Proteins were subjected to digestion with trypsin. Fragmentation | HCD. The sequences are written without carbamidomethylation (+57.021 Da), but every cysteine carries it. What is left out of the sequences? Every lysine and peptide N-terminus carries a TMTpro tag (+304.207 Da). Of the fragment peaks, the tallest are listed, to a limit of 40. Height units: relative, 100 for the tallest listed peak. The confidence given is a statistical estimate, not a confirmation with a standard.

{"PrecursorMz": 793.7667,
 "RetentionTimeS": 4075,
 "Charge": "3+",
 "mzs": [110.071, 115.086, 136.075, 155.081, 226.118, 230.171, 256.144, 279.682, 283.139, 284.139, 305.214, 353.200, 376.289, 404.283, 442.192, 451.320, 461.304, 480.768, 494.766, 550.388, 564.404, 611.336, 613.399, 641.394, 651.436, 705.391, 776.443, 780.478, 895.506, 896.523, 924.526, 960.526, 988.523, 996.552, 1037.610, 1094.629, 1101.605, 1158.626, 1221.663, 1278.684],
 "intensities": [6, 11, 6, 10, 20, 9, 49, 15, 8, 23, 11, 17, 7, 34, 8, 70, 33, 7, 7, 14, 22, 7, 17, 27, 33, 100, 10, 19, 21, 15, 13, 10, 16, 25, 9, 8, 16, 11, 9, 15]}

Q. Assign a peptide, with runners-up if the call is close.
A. VGPM(ox)PWLGPQTDESIK
Confidence: firm, 99%

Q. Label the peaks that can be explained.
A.
m/z 155.081: int GP
m/z 226.118: int PQ
m/z 256.144: int PW-CO
m/z 283.139: int GPQ
m/z 284.139: int PW
m/z 305.214: cleaved tag
m/z 376.289: a1
m/z 404.283: b1
m/z 442.192: int PQTD
m/z 451.320: y1
m/z 461.304: b2
m/z 564.404: y2
m/z 611.336: y8^2
m/z 641.394: b4-CH4SO
m/z 651.436: y3
m/z 705.391: b4
m/z 780.478: y4
m/z 895.506: y5
m/z 924.526: b6-CH4SO
m/z 960.526: a6
m/z 988.523: b6
m/z 996.552: y6
m/z 1037.610: b7-CH4SO
m/z 1094.629: b8-CH4SO
m/z 1101.605: b7
m/z 1158.626: b8
m/z 1221.663: y8
m/z 1278.684: y9

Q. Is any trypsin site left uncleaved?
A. No.